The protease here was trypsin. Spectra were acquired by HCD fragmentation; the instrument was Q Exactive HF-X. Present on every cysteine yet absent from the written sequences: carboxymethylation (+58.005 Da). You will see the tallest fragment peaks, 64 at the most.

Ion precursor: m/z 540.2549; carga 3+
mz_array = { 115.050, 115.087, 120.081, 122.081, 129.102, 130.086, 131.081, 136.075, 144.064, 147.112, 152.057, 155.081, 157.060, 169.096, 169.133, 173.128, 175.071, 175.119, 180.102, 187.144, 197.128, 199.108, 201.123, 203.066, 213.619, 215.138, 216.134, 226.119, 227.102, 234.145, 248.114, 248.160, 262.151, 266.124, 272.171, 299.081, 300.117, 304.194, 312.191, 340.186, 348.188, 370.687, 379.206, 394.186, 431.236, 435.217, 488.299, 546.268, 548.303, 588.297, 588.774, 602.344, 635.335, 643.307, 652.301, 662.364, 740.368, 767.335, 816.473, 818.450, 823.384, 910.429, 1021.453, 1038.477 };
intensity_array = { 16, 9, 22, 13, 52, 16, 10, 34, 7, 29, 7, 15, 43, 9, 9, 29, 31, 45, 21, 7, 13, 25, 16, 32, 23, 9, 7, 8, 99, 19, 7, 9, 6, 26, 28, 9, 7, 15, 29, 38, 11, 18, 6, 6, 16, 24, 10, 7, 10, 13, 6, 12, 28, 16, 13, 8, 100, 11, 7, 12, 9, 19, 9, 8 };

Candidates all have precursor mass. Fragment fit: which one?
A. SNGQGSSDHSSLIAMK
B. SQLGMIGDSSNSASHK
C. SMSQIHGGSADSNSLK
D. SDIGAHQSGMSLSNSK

SDIGAHQSGMSLSNSK, choice D.

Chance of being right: 0.99
Matched peaks: 129.102 (y1-H2O), 130.086 (y1-NH3), 147.112 (y1), 175.071 (a2), 203.066 (b2), 216.134 (y2-H2O), 234.145 (y2), 266.124 (GAH internal), 348.188 (y3), 379.206 (IGAH internal), 394.186 (GAHQ internal), 435.217 (y4), 548.303 (y5), 635.335 (y6), 643.307 (y13-H2O++), 652.301 (y13++), 910.429 (y9), 1021.453 (y10-NH3), 1038.477 (y10)